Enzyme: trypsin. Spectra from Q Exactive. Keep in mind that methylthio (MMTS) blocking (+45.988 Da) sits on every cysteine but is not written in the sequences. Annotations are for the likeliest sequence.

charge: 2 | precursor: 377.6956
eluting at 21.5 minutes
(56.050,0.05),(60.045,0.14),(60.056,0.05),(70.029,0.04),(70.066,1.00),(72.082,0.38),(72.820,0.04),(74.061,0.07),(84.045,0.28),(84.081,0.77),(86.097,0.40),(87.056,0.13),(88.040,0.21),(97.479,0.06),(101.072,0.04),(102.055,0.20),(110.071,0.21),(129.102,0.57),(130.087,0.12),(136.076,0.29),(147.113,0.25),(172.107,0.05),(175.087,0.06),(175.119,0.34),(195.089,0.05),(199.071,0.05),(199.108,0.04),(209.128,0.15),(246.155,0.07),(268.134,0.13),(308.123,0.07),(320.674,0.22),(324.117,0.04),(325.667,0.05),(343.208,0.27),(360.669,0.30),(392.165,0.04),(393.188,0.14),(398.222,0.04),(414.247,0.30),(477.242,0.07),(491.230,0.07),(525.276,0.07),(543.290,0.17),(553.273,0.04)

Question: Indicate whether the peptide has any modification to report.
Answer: The answer is no.

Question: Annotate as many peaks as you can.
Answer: 175.119: y1 +R, 246.155: y2 +A, 343.208: y3 +P, 414.247: y4 +A, 543.290: y5 +E, 320.674: y6++ +P, 525.276: y5-H2O, 324.117: b3-NH3, 491.230: b5-H2O, 87.056: a1, 70.066: imm. P, 84.045: imm. E-H2O, 102.055: imm. E

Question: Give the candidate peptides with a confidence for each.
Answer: NPEAPAR
Probability: 0.99
Runners-up: none

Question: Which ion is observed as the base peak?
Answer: m/z 70.066 is identified as imm. P, representing the immonium ion of proline.